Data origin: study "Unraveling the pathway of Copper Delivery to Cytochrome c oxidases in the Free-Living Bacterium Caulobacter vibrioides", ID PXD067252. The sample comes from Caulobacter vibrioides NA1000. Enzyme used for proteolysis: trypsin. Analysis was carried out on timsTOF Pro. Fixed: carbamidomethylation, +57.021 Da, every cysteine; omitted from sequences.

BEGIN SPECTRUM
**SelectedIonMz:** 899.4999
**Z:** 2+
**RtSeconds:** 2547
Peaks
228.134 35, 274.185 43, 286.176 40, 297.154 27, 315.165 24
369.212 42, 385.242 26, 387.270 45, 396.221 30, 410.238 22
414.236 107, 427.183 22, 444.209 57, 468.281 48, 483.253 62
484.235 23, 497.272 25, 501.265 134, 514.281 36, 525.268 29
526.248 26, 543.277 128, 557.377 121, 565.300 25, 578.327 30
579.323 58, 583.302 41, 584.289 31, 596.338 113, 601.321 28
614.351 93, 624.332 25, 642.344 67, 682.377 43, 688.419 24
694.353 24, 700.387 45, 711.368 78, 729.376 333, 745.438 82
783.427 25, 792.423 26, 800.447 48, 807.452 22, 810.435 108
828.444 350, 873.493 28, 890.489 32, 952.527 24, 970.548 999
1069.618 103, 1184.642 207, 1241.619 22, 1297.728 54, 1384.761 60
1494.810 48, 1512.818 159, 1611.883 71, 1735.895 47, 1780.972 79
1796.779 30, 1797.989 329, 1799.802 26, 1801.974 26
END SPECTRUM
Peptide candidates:
  SVVQSLDVPQGMGLIVR 99%
Mods: none
Chemical formula: C78H136N22O24S
Theoretical neutral mass: 1796.9819 Da
Explained intensity: 79%
Cleavages seen: 13 of 16
From protein: Ribonuclease E (rne, A0A0H3CAR6)
Species: Caulobacter vibrioides
Observed mass: 1796.985 Da
Peaks accounted for:
* 228.134 = int VQ
* 274.185 = y2
* 286.176 = b3
* 297.154 = int VQS-18
* 315.165 = int VQS
* 387.270 = y3
* 396.221 = b4-18
* 414.236 = b4
* 444.209 = int QSLD
* 483.253 = b5-18
* 484.235 = b5-17
* 501.265 = b5
* 557.377 = y5
* 584.289 = int PQGMGL
* 596.338 = b6-18
* 614.351 = b6
* 688.419 = y6
* 711.368 = b7-18
* 729.376 = b7
* 745.438 = y7
* 800.447 = a8
* 810.435 = b8-18
* 828.444 = b8
* 873.493 = y8
* 890.489 = precursor-18^2+
* 970.548 = y9
* 1069.618 = y10
* 1184.642 = y11
* 1241.619 = b12
* 1297.728 = y12
* 1384.761 = y13
* 1494.810 = y14-18
* 1512.818 = y14
* 1611.883 = y15
* 1797.989 = precursor